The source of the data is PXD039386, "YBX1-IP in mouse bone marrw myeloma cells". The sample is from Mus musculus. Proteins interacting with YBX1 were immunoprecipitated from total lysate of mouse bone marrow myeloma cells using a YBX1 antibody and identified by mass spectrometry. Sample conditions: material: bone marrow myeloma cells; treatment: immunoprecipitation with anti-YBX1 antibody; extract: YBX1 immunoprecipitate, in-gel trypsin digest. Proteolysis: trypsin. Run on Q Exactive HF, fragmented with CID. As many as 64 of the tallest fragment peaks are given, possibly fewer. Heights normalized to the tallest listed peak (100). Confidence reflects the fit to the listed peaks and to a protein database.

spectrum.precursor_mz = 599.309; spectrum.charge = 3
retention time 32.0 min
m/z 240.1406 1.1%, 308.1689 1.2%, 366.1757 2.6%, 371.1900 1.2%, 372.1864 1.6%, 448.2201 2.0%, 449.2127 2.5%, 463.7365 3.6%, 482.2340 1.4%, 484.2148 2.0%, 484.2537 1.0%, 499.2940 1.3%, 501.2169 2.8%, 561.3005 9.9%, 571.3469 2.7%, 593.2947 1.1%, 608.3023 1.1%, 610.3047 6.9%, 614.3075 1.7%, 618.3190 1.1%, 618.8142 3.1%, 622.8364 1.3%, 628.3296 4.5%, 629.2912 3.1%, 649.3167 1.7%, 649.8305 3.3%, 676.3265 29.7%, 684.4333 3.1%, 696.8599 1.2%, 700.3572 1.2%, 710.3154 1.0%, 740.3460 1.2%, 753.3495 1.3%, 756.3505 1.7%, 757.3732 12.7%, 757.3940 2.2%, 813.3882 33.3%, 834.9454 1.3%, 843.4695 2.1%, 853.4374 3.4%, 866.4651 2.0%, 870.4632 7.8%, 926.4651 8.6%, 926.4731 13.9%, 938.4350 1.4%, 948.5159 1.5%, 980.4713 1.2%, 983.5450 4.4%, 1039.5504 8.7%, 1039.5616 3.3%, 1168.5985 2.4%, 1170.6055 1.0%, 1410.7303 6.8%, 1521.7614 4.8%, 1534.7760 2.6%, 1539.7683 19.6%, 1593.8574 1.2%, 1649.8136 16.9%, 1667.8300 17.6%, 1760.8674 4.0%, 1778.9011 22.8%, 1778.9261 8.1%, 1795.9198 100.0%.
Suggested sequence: KQELEEILHDLE[Carbamidomethyl]SR, 90%
PTMs: carbamidomethylation on E12
Chemical formula: C76H126N22O28
Backbone bonds with an ion: 12 of 13
Species: Mus musculus
Observed mass: 1794.905 Da
Stretches of unproven order: S13-R14
Assignments:
| m/z | ion |
|---|---|
| 448.2201 | y3 +E[Carbamidomethyl]SR |
| 561.3005 | y4 +L |
| 676.3265 | y5 +D |
| 813.3882 | y6 +H |
| 926.4651 | y7 +L |
| 463.7365 | y7²⁺ |
| 1039.5504 | y8 +I |
| 1168.5985 | y9 +E |
| 649.3167 | y10²⁺ +E |
| 1410.7303 | y11 +L |
| 1539.7683 | y12 +E |
| 1667.8300 | y13 +Q |
| 499.2940 | b4 |
| 628.3296 | b5 +E |
| 757.3732 | b6 +E |
| 870.4632 | b7 +I |
| 983.5450 | b8 +L |
| 618.3190 | b10²⁺ +HD |
| 1534.7760 | b12 +LE[Carbamidomethyl] |
| 696.8599 | y11-H2O²⁺ |
| 1521.7614 | y12-H2O |
| 1649.8136 | y13-H2O |
| 740.3460 | b6-NH3 |
| 853.4374 | b7-NH3 |
| 1795.9198 | precursor |
| 366.1757 | internal LHD |
| 501.2169 | internal ELEE |